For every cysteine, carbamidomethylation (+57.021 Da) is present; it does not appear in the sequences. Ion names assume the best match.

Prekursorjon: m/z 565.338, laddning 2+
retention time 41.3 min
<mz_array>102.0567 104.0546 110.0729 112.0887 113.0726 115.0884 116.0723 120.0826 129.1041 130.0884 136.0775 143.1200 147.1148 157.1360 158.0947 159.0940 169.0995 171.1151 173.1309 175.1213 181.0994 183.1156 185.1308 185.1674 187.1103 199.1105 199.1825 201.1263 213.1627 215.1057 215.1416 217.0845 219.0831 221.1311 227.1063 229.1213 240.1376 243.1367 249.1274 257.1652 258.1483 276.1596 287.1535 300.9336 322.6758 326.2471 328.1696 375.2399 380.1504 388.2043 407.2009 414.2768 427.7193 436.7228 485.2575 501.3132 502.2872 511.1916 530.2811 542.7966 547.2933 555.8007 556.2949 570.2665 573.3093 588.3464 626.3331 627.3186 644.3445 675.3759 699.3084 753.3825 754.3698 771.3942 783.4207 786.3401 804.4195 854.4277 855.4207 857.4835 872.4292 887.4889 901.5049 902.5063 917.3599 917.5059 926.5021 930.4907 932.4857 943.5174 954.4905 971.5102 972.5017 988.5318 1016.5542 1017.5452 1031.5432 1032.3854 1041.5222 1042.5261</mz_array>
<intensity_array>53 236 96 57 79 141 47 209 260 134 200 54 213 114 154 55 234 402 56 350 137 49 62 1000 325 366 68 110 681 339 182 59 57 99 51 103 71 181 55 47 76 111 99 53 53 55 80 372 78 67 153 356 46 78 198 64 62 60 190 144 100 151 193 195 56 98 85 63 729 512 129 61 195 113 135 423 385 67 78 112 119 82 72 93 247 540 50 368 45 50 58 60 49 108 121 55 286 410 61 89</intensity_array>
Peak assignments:
147.1148: y1+ +K
414.2768: y4+ +PGL
501.3132: y5+ +S
588.3464: y6+ +S
675.3759: y7+ +S
804.4195: y8+ +E
917.5059: y9+ +L
213.1627: b2+ +LV
326.2471: b3+ +L
129.1041: y1-H2O+
130.0884: y1-NH3+
185.1674: a2+
102.0567: imm(E)
Peptide: LVLESSSPGLK
ID confidence: firm, 99%
Modifications: none | Chemical formula: C50H88N12O17 | Monoisotopic mass: 1128.6390 Da | Intensity explained: 26% | Cleavages seen: 7 of 10 | Organism: Carnobacterium divergens
Another precursor seems to contribute: VDMSEYMEK [z=2] - b2+ 215.1057, y2+ 276.1596, y3+ 407.2009, y4+ 570.2665, y5+ 699.3084, y6+ 786.3401

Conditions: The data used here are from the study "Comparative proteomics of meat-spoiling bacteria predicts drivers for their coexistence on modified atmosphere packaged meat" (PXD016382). Conditions of this sample: material: bacterial cells; medium: meat simulation medium; time: exponential growth phase. Protein digestion was performed with trypsin. Which instrument and fragmentation? Q Exactive HF-X and HCD.